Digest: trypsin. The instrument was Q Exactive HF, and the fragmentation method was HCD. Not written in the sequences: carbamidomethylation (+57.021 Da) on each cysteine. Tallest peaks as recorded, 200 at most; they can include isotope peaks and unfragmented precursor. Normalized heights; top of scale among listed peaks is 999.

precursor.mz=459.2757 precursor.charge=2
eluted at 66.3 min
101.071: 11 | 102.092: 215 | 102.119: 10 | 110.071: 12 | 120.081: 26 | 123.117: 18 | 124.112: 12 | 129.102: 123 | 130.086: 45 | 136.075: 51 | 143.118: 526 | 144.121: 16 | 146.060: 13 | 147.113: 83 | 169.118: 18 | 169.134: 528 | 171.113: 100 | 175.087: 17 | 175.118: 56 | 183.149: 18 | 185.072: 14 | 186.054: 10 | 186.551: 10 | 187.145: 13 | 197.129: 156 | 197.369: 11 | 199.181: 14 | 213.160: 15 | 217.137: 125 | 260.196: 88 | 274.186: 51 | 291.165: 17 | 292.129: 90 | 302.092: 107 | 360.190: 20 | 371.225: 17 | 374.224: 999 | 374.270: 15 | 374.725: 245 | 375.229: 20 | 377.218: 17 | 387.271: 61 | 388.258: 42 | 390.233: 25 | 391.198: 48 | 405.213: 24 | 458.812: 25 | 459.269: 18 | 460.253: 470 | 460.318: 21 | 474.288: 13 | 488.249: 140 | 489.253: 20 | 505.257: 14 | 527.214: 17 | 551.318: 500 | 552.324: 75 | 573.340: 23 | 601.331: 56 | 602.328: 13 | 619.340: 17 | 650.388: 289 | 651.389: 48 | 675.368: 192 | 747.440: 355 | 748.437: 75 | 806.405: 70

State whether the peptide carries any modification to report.
No.

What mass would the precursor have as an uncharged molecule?
916.537 Da, i.e. (m/z − 1.00728) × 2.

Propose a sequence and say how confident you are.
GLPVYQLK - confident

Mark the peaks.
101.071 imm. Q; 129.102 y1-H2O; 130.086 y1-NH3; 136.075 imm. Y; 143.118 a2; 144.121 a2 iso1; 147.113 y1; 169.134 internal-PV-CO; 171.113 b2; 197.129 internal-PV; 260.196 y2; 292.129 internal-YQ; 360.190 internal-PVY; 371.225 y3-NH3; 374.224 y6 2+; 374.725 y6 2+ iso1; 375.229 y6 2+ iso2; 388.258 y3; 391.198 internal-VYQ; 405.213 internal-YQL; 488.249 internal-PVYQ; 489.253 internal-PVYQ iso1; 551.318 y4; 552.324 y4 iso1; 601.331 internal-PVYQL; 650.388 y5; 651.389 y5 iso1; 747.440 y6; 748.437 y6 iso1
Looks chimeric with: LMGLDVGSK [z=2] - 291.165 y3; 390.233 y4; 675.368 y7; 806.405 y8